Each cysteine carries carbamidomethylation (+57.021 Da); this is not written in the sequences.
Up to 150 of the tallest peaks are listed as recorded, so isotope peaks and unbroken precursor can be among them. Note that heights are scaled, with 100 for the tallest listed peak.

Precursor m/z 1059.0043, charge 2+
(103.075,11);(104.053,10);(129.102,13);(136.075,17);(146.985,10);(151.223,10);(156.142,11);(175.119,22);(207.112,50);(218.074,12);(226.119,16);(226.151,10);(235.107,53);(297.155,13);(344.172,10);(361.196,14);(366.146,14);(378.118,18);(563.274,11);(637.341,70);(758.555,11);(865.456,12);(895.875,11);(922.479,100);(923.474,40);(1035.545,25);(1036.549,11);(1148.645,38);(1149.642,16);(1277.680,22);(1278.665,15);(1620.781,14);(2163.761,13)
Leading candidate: AYMMDDLELIGLDYLWR
Certainty: near certain
PTMs: none
Mass error: -3.3 ppm
Protein's organism: Homo sapiens
Order not fixed by the main ion series: A1-Y2, M4-L7, L12-D13, Y14-L15
Annotation: 175.119 [y(1)], 361.196 [y(2)], 637.341 [y(4)], 865.456 [y(6)], 922.479 [y(7)], 1035.545 [y(8)], 1148.645 [y(9)], 1277.680 [y(10)], 235.107 [b(2)], 366.146 [b(3)], 344.172 [y(2)-NH3], 207.112 [a(2)], 104.053 [imm M], 136.075 [imm Y], 923.474 [y(7) iso1], 1036.549 [y(8) iso1], 1149.642 [y(9) iso1]

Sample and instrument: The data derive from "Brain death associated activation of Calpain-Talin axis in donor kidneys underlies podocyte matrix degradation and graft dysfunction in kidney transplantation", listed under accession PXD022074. Sample: Homo sapiens. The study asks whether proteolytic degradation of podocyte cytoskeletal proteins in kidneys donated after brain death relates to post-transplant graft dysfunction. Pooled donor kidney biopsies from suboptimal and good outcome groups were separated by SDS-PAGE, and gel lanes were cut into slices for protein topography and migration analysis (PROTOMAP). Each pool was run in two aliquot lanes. Protein digestion was performed with trypsin. The instrument in this experiment was Q Exactive HF.